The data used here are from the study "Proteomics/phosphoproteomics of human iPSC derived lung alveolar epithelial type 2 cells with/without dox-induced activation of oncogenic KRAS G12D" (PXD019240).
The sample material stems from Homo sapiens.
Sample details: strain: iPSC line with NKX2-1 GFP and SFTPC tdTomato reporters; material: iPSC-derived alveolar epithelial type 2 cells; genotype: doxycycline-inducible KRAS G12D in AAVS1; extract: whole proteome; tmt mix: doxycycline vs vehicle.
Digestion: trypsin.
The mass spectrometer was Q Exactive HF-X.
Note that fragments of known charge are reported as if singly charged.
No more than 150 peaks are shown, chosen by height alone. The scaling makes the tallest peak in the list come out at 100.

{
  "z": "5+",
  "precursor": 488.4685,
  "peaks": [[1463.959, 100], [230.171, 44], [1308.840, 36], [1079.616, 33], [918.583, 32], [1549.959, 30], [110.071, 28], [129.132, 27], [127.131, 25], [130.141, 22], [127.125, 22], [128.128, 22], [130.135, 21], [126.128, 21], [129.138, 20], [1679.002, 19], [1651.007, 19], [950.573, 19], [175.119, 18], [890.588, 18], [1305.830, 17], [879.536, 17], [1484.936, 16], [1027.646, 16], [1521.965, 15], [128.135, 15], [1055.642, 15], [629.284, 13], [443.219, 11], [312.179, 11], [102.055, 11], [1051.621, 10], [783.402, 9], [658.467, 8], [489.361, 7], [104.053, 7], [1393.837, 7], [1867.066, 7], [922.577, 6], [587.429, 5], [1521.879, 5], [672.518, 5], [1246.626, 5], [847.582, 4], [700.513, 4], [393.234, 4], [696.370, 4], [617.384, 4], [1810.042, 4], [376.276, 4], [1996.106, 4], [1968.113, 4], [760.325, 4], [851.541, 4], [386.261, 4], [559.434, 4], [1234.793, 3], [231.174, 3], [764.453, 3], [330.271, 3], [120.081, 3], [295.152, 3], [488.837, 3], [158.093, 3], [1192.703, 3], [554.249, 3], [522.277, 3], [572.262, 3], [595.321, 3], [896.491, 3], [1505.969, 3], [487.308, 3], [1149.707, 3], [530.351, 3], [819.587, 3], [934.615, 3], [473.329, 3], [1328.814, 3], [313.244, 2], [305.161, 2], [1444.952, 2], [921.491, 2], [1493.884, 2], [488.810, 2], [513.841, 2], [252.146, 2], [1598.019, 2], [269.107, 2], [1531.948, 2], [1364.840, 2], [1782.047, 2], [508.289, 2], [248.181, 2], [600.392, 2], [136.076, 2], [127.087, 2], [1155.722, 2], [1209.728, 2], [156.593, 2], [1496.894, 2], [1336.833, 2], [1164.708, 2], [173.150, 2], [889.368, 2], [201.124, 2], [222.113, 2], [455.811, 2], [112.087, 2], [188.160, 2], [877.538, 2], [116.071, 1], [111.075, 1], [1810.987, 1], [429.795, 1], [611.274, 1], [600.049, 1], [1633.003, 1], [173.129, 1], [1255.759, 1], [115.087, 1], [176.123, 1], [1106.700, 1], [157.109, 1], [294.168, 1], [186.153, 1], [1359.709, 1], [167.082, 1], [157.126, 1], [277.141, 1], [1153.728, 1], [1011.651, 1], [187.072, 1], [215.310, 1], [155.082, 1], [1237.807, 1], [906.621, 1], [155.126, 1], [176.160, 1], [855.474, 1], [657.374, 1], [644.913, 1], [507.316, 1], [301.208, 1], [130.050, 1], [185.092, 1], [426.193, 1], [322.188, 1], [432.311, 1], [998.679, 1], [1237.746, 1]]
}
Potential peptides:
1) (+229.16)-YEK(+229.16)AEIK(+229.16)EMGEMHR (confident)
Theoretical neutral mass: 2437.3066 Da
Error: -0.2 ppm
Protein's organism: Homo sapiens
Neutral mass: 2437.306 Da
Annotated peaks: 102.055 imm. E; 104.053 imm. M; 110.071 imm. H; 111.075 imm. H 13C; 112.087 imm. R-NH3; 126.128 reporter; 127.125 reporter; 127.131 reporter; 128.128 reporter; 128.135 reporter; 129.132 reporter; 129.138 reporter; 130.135 reporter; 130.141 reporter; 136.076 imm. Y; 156.593 y2++; 157.109 y1-H2O; 158.093 y1-NH3; 175.119 y1; 176.123 y1 13C; 222.113 y3++; 230.171 whole tag; 231.174 whole tag 13C; 294.168 y2-H2O; 295.152 y2-NH3; 312.179 y2; 393.234 b1; 426.193 y3-NH3; 443.219 y3; 522.277 b2; 554.249 y4-H2O; 572.262 y4; 600.392 int. EIK(+229.16); 611.274 y5-H2O; 629.284 y5; 760.325 y6; 851.541 a3; 879.536 b3; 889.368 y7; 922.577 a4; 950.573 b4; 1051.621 a5; 1079.616 b5; 1164.708 a6; 1192.703 b6; 1246.626 y8; 1359.709 y9; 1521.965 a7; 1531.948 b7-H2O; 1549.959 b7; 1651.007 a8; 1679.002 b8; 1782.047 a9; 1810.042 b9; 1867.066 b10; 1968.113 a11; 1996.106 b11